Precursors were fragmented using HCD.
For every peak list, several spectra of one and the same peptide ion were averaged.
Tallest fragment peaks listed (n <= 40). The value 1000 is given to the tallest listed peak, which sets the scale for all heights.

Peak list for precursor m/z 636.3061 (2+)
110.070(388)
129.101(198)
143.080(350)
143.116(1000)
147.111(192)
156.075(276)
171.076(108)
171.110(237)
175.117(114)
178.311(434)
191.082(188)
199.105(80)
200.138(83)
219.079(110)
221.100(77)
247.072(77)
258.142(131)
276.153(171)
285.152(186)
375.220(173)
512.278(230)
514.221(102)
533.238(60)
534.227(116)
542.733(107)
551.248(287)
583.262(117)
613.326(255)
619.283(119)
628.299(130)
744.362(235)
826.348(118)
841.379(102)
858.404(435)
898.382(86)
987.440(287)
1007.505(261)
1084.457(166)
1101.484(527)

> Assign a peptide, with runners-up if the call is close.
GINENMTHVEK, probability 99%

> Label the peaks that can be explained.
- 110.070: immonium H
- 129.101: y1-H2O
- 143.116: a2
- 147.111: y1
- 171.110: b2
- 258.142: y2-H2O
- 276.153: y2
- 285.152: b3
- 375.220: y3
- 512.278: y4
- 542.733: y9-NH3²⁺
- 551.248: y9²⁺
- 613.326: y5
- 744.362: y6
- 841.379: y7-NH3
- 858.404: y7
- 987.440: y8
- 1084.457: y9-NH3
- 1101.484: y9

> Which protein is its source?
Universal stress protein E (uspE, P0AAC0), residues 237 to 247.

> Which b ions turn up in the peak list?
b2 and b3.

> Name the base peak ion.
Ion: a2. m/z: 143.116. Corresponds to the first 2 residues (GI), charge 1+, minus CO.

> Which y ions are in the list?
y1, y2, y3, y4, y5, y6, y7, y8 and y9.